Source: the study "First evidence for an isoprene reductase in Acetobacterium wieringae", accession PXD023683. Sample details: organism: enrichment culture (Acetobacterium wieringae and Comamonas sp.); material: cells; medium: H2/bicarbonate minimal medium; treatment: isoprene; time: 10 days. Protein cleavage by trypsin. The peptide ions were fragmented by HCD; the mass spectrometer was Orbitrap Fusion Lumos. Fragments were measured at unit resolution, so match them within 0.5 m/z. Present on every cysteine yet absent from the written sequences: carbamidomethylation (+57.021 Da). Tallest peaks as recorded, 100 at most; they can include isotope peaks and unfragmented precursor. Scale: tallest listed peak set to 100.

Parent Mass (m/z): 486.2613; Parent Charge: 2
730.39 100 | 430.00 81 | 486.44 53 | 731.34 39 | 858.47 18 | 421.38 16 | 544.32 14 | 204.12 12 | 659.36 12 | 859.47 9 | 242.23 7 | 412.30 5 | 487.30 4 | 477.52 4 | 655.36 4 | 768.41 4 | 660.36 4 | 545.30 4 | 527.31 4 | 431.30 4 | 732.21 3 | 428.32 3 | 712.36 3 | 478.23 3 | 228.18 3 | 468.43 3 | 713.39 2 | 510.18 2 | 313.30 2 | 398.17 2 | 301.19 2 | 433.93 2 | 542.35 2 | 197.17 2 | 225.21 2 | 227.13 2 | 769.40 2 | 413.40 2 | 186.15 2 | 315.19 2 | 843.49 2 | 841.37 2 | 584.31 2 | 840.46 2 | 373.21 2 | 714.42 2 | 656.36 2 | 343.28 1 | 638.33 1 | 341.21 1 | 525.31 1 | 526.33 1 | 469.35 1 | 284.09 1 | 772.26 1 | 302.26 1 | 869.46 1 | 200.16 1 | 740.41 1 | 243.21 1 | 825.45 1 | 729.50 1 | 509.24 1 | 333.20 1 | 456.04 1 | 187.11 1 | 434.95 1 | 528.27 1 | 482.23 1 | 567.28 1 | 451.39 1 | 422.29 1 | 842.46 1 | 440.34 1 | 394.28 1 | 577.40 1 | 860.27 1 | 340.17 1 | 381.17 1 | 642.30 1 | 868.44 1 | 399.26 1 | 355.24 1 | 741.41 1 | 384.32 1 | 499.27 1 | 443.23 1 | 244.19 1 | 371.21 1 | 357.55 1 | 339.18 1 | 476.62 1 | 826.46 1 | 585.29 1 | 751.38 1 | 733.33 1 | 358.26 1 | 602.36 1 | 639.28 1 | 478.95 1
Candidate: IKADNPEGK, 0.99
Modifications: none
Matched intensity: 64%
Measured neutral mass: 970.508 Da
Ions assigned: {"204.12": "y2", "242.23": "b2", "313.30": "b3", "412.30": "y4-H2O", "413.40": "y4-H2O isotope", "428.32": "b4", "430.00": "y8²⁺", "527.31": "y5-NH3", "528.27": "y5-NH3 isotope", "542.35": "b5", "544.32": "y5", "545.30": "y5 isotope", "659.36": "y6", "660.36": "y6 isotope", "712.36": "y7-H2O", "730.39": "y7", "731.34": "y7 isotope", "768.41": "b7", "769.40": "b7 isotope", "858.47": "y8", "859.47": "y8 isotope"}